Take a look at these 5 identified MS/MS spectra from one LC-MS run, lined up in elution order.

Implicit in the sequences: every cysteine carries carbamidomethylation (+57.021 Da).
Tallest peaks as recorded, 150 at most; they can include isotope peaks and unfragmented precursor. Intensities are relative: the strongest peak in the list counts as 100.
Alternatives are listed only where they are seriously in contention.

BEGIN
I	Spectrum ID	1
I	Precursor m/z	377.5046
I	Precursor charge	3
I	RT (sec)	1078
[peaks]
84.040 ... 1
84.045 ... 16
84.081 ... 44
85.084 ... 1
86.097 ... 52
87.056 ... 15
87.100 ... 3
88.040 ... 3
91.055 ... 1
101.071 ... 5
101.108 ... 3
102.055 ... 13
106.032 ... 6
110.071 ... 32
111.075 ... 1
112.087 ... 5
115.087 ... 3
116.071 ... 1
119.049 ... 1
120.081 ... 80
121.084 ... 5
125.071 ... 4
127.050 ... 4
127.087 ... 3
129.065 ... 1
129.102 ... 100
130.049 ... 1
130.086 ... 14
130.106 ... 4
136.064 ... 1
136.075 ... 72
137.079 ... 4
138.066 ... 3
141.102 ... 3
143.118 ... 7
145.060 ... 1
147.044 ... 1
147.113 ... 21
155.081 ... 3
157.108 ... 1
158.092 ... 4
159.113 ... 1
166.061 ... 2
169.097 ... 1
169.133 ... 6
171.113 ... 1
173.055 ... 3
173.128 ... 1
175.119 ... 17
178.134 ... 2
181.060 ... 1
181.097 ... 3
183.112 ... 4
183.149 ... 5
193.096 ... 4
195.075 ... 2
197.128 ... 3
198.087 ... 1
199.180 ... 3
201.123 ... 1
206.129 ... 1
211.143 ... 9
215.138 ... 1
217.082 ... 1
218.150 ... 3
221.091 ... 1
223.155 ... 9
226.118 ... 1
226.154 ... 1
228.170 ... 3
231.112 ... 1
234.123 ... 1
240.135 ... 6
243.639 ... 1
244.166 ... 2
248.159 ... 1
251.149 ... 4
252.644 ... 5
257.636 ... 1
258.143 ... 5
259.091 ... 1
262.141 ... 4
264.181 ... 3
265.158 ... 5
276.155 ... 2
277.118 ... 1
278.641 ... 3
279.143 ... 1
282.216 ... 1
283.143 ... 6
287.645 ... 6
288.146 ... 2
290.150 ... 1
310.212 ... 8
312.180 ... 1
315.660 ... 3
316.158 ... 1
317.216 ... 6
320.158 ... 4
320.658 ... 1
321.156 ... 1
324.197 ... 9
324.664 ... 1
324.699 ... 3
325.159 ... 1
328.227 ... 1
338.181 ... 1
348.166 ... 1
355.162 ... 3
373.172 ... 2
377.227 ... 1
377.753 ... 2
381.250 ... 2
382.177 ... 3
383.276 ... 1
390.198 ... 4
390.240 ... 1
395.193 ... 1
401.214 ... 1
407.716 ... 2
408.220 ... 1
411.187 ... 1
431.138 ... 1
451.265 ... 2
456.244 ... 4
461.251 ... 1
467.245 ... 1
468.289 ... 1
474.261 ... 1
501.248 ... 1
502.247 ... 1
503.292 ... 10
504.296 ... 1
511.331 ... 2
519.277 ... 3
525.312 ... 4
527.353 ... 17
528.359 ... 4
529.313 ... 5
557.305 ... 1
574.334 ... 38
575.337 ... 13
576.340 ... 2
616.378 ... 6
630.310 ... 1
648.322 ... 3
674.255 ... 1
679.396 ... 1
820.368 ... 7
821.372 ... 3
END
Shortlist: {"FYGDEEKDK": "99%"}
Molecular formula: C50H71N11O19
Theoretical neutral mass: 1129.4928 Da
Precursor mass error: -0.7 ppm
Bond coverage: 7 of 8
Protein: Calreticulin (CALR, P27797)
Protein positions: 56-64
Organism: Homo sapiens
Annotation: 84.045 [immonium E-18] | 84.081 [immonium K-17] | 85.084 [immonium K-17 isotope] | 88.040 [immonium D] | 101.108 [immonium K] | 102.055 [immonium E] | 120.081 [immonium F] | 121.084 [immonium F isotope] | 129.102 [y1-18] | 130.086 [y1-17] | 130.106 [y1-18 isotope] | 136.075 [immonium Y] | 137.079 [immonium Y isotope] | 147.113 [y1] | 262.141 [y2] | 283.143 [a2] | 315.660 [y5-18^2+] | 316.158 [y5-18^2+ isotope] | 324.664 [y5^2+] | 373.172 [y6-18^2+] | 382.177 [y6^2+] | 390.240 [y3] | 431.138 [int GDEE] | 502.247 [y4-17] | 519.277 [y4] | 630.310 [y5-18] | 648.322 [y5] | 820.368 [y7] | 821.372 [y7 isotope]

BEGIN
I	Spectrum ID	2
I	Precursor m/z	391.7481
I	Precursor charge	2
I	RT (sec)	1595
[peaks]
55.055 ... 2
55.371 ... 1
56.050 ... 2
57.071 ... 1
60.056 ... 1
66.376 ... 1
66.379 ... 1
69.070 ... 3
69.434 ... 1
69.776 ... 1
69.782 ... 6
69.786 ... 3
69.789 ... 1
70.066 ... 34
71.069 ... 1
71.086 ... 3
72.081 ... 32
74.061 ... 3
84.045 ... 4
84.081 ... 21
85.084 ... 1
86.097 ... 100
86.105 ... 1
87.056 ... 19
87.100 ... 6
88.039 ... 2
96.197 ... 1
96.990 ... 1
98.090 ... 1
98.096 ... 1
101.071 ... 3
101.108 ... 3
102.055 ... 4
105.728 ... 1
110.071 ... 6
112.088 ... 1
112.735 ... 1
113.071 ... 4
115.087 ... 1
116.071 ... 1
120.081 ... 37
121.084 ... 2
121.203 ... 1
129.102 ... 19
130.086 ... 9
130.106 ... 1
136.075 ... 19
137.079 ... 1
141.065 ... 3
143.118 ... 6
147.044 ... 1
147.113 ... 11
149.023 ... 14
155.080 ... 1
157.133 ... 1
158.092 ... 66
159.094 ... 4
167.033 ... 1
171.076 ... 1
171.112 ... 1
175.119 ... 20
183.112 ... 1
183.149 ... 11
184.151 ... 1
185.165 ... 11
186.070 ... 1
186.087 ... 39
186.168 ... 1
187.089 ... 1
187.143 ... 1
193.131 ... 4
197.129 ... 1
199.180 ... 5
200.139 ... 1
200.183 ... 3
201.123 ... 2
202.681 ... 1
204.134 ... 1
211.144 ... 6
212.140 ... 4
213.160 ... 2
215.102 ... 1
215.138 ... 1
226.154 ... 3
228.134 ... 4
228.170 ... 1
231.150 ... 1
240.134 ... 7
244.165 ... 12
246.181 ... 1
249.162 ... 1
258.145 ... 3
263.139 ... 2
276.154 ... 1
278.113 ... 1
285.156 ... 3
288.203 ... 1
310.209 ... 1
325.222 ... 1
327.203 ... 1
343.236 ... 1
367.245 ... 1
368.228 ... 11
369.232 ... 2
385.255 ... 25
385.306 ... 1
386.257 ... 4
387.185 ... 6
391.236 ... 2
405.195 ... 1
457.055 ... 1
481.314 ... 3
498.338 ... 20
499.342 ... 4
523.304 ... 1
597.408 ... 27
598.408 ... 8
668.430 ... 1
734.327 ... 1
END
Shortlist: {"AGGVLPLR": "98%"}
Molecular formula: C35H63N11O9
Theoretical neutral mass: 781.4810 Da
Precursor mass error: +0.8 ppm
Bond coverage: 5 of 7
Protein: TM2 domain-containing protein 3 (TM2D3, Q9BRN9)
Protein positions: 2-9
Organism: Homo sapiens
Annotation: 70.066 [immonium P] | 71.069 [immonium P isotope] | 72.081 [immonium V] | 86.097 [immonium L/I] | 87.100 [immonium L/I isotope] | 101.071 [a2] | 112.088 [immonium R-17] | 158.092 [a3] | 159.094 [a3 isotope] | 175.119 [y1] | 183.149 [int LP-28] | 184.151 [int LP-28 isotope] | 185.165 [int VL-28] | 186.087 [b3] | 186.168 [int VL-28 isotope] | 187.089 [b3 isotope] | 211.144 [int LP] | 213.160 [int VL] | 285.156 [b4] | 288.203 [y2] | 327.203 [int GGVL] | 367.245 [y3-18] | 368.228 [y3-17] | 369.232 [y3-17 isotope] | 385.255 [y3] | 386.257 [y3 isotope] | 481.314 [y4-17] | 498.338 [y4] | 499.342 [y4 isotope] | 597.408 [y5] | 598.408 [y5 isotope]

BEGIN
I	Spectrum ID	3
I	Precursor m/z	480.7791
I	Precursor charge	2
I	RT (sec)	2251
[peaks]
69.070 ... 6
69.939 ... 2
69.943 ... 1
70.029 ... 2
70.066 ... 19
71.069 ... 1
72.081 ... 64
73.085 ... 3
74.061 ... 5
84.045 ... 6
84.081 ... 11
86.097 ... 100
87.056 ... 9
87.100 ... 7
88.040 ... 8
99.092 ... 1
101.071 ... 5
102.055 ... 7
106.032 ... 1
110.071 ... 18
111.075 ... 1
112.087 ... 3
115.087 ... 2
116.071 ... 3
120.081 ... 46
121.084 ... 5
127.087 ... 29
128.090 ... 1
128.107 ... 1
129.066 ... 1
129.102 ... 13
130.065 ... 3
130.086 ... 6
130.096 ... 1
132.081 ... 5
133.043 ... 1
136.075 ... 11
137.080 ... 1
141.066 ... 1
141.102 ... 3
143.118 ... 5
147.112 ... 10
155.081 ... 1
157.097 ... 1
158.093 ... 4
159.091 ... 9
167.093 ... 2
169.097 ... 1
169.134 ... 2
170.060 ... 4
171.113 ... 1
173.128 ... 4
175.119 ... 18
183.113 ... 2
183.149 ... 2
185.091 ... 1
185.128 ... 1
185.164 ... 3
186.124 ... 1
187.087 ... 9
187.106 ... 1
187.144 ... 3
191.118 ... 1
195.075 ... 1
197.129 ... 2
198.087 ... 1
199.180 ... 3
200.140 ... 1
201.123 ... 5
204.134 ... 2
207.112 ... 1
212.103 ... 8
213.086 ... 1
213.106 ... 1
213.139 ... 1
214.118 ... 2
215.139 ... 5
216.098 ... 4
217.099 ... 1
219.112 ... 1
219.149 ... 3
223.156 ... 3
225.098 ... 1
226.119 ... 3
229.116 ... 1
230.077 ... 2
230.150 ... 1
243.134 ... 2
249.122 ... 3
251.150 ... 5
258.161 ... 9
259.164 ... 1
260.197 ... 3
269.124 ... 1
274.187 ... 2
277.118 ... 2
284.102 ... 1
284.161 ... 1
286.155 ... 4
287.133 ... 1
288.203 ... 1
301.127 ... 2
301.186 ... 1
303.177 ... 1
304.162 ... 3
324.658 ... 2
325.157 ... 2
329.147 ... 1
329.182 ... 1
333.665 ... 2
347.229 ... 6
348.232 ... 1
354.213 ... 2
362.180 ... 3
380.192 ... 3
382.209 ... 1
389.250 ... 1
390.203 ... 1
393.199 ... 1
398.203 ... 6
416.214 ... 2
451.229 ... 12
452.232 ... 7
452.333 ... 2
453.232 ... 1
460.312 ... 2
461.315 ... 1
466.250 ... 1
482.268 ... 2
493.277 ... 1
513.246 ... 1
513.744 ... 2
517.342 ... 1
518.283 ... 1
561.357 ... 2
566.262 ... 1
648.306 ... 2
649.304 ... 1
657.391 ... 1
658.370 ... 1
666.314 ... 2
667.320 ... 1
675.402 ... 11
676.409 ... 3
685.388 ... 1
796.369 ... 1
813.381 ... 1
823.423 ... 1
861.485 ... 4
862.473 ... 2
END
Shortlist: {"VWNTLSIK": "99%"}
Molecular formula: C45H73N11O12
Theoretical neutral mass: 959.5440 Da
Precursor mass error: -0.4 ppm
Bond coverage: 7 of 7
Protein: Gem-associated protein 5 (GEMIN5, Q8TEQ6)
Protein positions: 406-413
Organism: Homo sapiens
Annotation: 72.081 [immonium V] | 73.085 [immonium V isotope] | 74.061 [immonium T] | 84.081 [immonium K-17] | 86.097 [immonium L/I] | 87.056 [immonium N] | 87.100 [immonium L/I isotope] | 129.102 [y1-18] | 130.086 [y1-17] | 147.112 [y1] | 159.091 [immonium W] | 258.161 [a2] | 259.164 [a2 isotope] | 260.197 [y2] | 286.155 [b2] | 329.182 [int NTL] | 347.229 [y3] | 348.232 [y3 isotope] | 416.214 [int NTLS] | 460.312 [y4] | 461.315 [y4 isotope] | 561.357 [y5] | 657.391 [y6-18] | 658.370 [y6-17] | 675.402 [y6] | 676.409 [y6 isotope] | 861.485 [y7]

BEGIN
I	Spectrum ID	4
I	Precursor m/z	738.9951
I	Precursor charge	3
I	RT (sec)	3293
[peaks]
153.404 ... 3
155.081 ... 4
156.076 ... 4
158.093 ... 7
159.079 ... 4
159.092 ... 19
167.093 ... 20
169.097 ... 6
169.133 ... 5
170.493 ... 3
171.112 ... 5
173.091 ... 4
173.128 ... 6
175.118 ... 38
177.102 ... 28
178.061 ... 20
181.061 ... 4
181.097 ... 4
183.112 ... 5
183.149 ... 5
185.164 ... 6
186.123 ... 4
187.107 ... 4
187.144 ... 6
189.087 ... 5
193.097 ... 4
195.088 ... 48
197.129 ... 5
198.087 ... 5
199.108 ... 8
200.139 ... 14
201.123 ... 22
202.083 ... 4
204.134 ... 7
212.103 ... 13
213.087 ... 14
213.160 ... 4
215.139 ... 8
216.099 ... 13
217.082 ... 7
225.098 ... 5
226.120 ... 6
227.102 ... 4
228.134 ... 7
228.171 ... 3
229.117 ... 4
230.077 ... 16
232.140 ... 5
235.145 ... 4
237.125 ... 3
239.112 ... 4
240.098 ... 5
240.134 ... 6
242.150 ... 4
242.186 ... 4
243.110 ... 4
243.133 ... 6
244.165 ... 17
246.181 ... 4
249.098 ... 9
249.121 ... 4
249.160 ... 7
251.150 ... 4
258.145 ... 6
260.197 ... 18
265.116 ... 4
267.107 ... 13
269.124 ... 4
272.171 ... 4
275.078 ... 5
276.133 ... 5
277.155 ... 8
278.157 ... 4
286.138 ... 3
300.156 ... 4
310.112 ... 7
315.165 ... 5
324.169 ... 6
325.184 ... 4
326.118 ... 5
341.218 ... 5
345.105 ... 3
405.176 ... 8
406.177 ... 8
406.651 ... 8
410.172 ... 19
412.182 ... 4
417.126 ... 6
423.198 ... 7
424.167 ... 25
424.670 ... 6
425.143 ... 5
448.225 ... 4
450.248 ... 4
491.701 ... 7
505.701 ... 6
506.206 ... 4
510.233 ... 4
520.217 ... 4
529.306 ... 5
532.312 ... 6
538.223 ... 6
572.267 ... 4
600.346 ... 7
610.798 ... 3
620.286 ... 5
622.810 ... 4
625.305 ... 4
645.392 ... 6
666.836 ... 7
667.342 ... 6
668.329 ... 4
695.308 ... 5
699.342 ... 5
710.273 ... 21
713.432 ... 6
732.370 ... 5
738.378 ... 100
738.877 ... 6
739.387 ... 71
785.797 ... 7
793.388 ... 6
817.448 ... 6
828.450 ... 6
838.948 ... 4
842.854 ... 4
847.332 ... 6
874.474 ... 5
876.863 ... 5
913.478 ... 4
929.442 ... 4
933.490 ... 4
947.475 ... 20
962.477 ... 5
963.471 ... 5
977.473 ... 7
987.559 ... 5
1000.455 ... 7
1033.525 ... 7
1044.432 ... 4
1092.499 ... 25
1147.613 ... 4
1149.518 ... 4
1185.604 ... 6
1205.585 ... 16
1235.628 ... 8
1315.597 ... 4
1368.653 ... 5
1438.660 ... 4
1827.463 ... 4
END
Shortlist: {"GHDDLGDHYLDCGDLSNALK": "99%"}
Molecular formula: C92H139N27O35S
Theoretical neutral mass: 2213.9648 Da
Precursor mass error: -0.6 ppm
Bond coverage: 13 of 19
Protein: COP9 signalosome complex subunit 1 (GPS1, Q13098)
Protein positions: 164-183
Organism: Homo sapiens
Annotation: 167.093 [a2] | 195.088 [b2] | 242.186 [y2-18] | 258.145 [y5-17^2+] | 260.197 [y2] | 286.138 [int DLG] | 310.112 [b3] | 315.165 [int LSN] | 423.198 [int LGDH] | 424.167 [b8^2+] | 424.670 [b8^2+ isotope] | 425.143 [b4] | 505.701 [b9^2+] | 506.206 [b9^2+ isotope] | 510.233 [a5] | 520.217 [b5-18] | 532.312 [y5] | 538.223 [b5] | 645.392 [y6] | 710.273 [b7] | 785.797 [b14^2+] | 817.448 [y8] | 847.332 [b8] | 977.473 [y9] | 1092.499 [y10] | 1205.585 [y11] | 1368.653 [y12]

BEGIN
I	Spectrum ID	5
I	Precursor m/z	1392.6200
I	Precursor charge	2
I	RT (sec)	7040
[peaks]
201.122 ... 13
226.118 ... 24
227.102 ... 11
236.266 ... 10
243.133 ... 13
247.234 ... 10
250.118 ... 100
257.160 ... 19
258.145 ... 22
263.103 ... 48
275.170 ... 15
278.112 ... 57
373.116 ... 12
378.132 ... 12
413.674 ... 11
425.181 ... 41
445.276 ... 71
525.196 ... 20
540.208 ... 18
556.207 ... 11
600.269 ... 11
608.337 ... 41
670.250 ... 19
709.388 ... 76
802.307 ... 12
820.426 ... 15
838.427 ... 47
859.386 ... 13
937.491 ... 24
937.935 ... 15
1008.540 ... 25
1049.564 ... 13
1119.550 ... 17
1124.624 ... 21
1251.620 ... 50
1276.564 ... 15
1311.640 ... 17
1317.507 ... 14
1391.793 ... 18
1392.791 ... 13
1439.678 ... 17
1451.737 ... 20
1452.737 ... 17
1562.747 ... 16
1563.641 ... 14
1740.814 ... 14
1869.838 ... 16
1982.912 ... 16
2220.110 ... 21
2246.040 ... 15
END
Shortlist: {"NYFDFDLECETVDQAVETYGLQK": "99%"}
Molecular formula: C123H178N28O44S
Theoretical neutral mass: 2783.2272 Da
Precursor mass error: -0.6 ppm
Bond coverage: 15 of 22
Protein: Clustered mitochondria protein homolog (CLUH, O75153)
Protein positions: 904-926
Organism: Homo sapiens
Annotation: 201.122 [int TV] | 243.133 [int LE] | 250.118 [a2] | 257.160 [y2-18] | 258.145 [y2-17] | 263.103 [int FD] | 275.170 [y2] | 278.112 [b2] | 425.181 [b3] | 445.276 [y4] | 525.196 [int FDFD] | 540.208 [b4] | 608.337 [y5] | 670.250 [b5-17] | 709.388 [y6] | 802.307 [b6] | 820.426 [y7-18] | 838.427 [y7] | 937.491 [y8] | 1008.540 [y9] | 1119.550 [y10-17] | 1251.620 [y11] | 1451.737 [y13] | 1452.737 [y13 isotope] | 1562.747 [y14-18] | 1740.814 [y15] | 1869.838 [y16] | 1982.912 [y17]

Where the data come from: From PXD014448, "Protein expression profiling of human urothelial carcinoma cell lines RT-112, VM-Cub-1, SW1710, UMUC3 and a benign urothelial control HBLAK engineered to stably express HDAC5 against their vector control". The sample material stems from Homo sapiens. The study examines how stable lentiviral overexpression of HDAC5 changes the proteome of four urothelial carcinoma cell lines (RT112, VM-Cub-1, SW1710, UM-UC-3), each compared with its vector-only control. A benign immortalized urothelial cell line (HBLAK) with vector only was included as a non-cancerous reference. Sample conditions: strain: UM-UC-3; material: cultured cells; genotype: empty vector control; health: urothelial carcinoma; medium: DMEM GlutaMAX with 10% fetal calf serum. The protease used was trypsin. Measured on Q Exactive (HCD).